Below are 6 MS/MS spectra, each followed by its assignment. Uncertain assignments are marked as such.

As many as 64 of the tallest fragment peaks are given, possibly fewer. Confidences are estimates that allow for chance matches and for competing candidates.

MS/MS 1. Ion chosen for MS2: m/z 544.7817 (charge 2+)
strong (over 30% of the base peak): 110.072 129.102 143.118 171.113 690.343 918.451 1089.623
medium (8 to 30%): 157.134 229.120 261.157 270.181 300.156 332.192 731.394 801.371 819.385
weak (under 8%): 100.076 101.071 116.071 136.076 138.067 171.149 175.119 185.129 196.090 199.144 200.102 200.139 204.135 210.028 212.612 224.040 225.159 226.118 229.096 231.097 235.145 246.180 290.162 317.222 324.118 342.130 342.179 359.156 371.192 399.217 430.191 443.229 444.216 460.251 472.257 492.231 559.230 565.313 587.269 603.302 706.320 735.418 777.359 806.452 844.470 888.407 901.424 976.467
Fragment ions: 261.157 is y2 | 332.192 is y3 | 460.251 is y4 | 690.343 is y6 | 819.385 is y7 | 918.451 is y8 | 171.113 is b2 | 270.181 is b3 | 129.102 is y1-18 | 443.229 is y4-17 | 801.371 is y7-18 | 901.424 is y8-17 | 143.118 is a2 | 171.149 is internal-VV-28 | 199.144 is internal-VV | 200.102 is internal-QA | 229.120 is internal-VE | 231.097 is internal-SE[Methyl] | 359.156 is internal-SE[Methyl]Q | 430.191 is internal-SE[Methyl]QA | 101.071 is imm. Q
Leading candidate: AVVESE[Methyl]QANK
How sure: probable
Other candidates: nothing close
Formula: C45H77N13O18
Intensity explained: 54%
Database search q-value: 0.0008
Residues the ladder does not order: A1-V2, S5-E6, N9-K10

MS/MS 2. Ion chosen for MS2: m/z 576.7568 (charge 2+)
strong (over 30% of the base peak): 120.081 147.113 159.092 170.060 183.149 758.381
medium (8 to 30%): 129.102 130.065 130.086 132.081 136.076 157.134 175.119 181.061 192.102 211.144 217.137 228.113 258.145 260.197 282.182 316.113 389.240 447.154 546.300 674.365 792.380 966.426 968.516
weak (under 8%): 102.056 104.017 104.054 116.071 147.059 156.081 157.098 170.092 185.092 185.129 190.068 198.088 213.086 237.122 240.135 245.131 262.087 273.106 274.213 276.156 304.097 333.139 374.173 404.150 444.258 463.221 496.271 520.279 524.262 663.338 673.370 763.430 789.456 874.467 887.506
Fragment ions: 147.113 is y1 | 276.156 is y2 | 389.240 is y3 | 520.279 is y4 | 663.338 is y5 | 792.380 is y6 | 966.426 is y7 | 129.102 is y1-18 | 130.086 is y1-17 | 258.145 is y2-18 | 333.139 is a2 | 374.173 is internal-MLE | 404.150 is internal-EE[+14.0157]M | 447.154 is internal-C[+71.0371]EE[+14.0157] | 102.056 is imm. E | 104.054 is imm. M | 159.092 is imm. W
Leading candidate: WC[+71.0371]EE[+14.0157]MLEK
How sure: uncertain
Other candidates: nothing close

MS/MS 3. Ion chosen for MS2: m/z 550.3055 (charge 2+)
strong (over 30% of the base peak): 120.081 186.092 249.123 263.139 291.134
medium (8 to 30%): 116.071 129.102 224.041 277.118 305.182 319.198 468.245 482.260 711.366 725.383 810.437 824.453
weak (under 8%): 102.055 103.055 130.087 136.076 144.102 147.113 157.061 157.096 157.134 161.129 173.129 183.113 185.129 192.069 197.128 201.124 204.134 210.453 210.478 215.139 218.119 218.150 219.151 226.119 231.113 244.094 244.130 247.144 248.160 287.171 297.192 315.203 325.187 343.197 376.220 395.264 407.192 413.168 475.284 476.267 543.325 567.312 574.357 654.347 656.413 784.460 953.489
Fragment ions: 147.113 is y1 | 248.160 is y2 | 305.182 is y3 | 376.220 is y4 | 475.284 is y5 | 574.357 is y6 | 784.460 is y8 | 413.168 is b4 | 953.489 is b10 | 129.102 is y1-18 | 130.087 is y1-17 | 287.171 is y3-18
Leading candidate: SDIN[Ammonia-loss]LVVAGTK
How sure: outside chance
Other candidates: nothing close

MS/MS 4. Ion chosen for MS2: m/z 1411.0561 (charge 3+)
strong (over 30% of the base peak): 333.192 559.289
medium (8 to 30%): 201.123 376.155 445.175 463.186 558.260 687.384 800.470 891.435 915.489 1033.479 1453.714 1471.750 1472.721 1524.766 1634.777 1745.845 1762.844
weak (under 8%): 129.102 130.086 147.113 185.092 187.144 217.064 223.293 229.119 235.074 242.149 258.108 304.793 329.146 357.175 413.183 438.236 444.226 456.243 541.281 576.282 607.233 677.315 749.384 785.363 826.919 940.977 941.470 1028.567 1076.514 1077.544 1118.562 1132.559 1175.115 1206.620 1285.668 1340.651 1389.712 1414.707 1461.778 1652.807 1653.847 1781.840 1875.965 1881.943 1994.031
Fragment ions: 147.113 is y1 | 333.192 is y2 | 559.289 is y4 | 687.384 is y5 | 800.470 is y6 | 915.489 is y7 | 1028.567 is y8 | 1285.668 is y10 | 1414.707 is y11 | 1471.750 is y12 | 1634.777 is y13 | 1762.844 is y14 | 1875.965 is y15 | 1118.562 is y19^2 | 1175.115 is y20^2 | 229.119 is b2 | 376.155 is b3 | 463.186 is b4 | 677.315 is b6 | 1033.479 is b9 | 1132.559 is b10 | 1340.651 is b12 | 1453.714 is b13 | 1524.766 is b14 | 1652.807 is b15 | 826.919 is b15^2 | 1781.840 is b16 | 891.435 is b16^2 | 940.977 is b17^2 | 1994.031 is b18 | 1472.721 is b27^2 | 129.102 is y1-18 | 130.086 is y1-17 | 444.226 is y3-18 | 541.281 is y4-18 | 1745.845 is y14-17 | 445.175 is b4-18 | 558.260 is b5-18 | 201.123 is a2 | 217.064 is internal-M[Oxidation]S-18 | 235.074 is internal-M[Oxidation]S | 242.149 is internal-IQ | 258.108 is internal-QE | 329.146 is internal-AQE | 357.175 is internal-ENL | 413.183 is internal-PEW | 456.243 is internal-ENLV
Leading candidate: DIM[Oxidation]SLTENLVAHIAQEVLGTTTIQYGEEQIDLKPEWK as its M+2 isotope
How sure: secure
Other candidates: nothing close
Formula: C187H298N46O63S
Intensity explained: 89%
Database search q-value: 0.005
Residues the ladder does not order: D1-I2, L5-T6, E7-L9, A11-H12, G19-T22, E28-Q29, P34-E35

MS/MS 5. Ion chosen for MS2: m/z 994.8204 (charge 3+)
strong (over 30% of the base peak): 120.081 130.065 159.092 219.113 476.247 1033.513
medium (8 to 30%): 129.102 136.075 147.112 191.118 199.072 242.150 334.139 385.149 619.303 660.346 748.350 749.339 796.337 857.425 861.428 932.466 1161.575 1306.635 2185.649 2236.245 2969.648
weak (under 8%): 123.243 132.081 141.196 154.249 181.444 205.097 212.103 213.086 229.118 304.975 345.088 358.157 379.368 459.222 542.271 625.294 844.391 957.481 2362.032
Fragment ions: 147.112 is y1 | 476.247 is y4 | 619.303 is y5 | 748.350 is y6 | 861.428 is y7 | 932.466 is y8 | 1033.513 is y9 | 1161.575 is y10 | 219.113 is b2 | 1306.635 is b13 | 129.102 is y1-18 | 459.222 is y4-17 | 191.118 is a2 | 205.097 is internal-FG | 242.150 is internal-IQ | 334.139 is internal-FGE | 120.081 is imm. F | 159.092 is imm. W
Leading candidate: AFINGNTGVVFGEWSEIQTAIEE[Methyl]NQSK
How sure: uncertain
Other candidates: nothing close

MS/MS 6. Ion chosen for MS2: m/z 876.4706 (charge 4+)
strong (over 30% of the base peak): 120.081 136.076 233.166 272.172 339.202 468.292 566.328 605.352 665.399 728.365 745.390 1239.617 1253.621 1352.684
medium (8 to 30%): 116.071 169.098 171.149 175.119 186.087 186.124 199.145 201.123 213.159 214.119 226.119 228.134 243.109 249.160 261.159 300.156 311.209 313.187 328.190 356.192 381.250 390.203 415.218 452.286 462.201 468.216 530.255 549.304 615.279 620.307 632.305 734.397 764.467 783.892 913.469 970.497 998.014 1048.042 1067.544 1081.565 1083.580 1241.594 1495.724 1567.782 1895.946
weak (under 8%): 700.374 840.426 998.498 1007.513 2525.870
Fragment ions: 175.119 is y1 | 272.172 is y2 | 186.124 is y3^2 | 468.292 is y4 | 605.352 is y5 | 734.397 is y6 | 1067.544 is y9 | 1239.617 is y11 | 620.307 is y11^2 | 1352.684 is y12 | 783.892 is y14^2 | 840.426 is y15^2 | 1895.946 is y17 | 998.014 is y18^2 | 1081.565 is y31^3 | 261.159 is b2 | 390.203 is b3 | 632.305 is b6 | 745.390 is b7 | 913.469 is b9 | 970.497 is b10 | 1083.580 is b11 | 615.279 is b6-17 | 728.365 is b7-17 | 233.166 is a2 | 169.098 is internal-PA | 171.149 is internal-VV-28 | 186.087 is internal-NA | 199.145 is internal-VV | 201.123 is internal-VT | 214.119 is internal-NV | 226.119 is internal-PAG | 228.134 is internal-LN | 243.109 is internal-NAG | 300.156 is internal-DIA | 313.187 is internal-NVV | 339.202 is internal-AGIP | 356.192 is internal-NAGI | 415.218 is internal-VVTD | 452.286 is internal-PAGLL | 462.201 is internal-FENA | 566.328 is internal-PAGLLN | 120.081 is imm. F
Leading candidate: IFENAGIPAGLLNVVVTDIAE[Methyl]IGDSFVEHPVPR
How sure: probable
Other candidates: nothing close
Formula: C160H252N40O48
Intensity explained: 79%
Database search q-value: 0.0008
Residues the ladder does not order: I1-F2, N4-G6, P8-A9, L12-V15, T17-D18, A20-E21, G23-D24, S25-V27

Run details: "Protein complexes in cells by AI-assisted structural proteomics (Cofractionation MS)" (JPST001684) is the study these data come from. The biological material was derived from Bacillus subtilis subsp. subtilis str. 168. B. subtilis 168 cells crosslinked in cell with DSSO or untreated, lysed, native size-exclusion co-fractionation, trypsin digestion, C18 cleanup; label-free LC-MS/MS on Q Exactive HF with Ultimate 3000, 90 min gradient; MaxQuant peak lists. The peptides come from proteins digested with trypsin.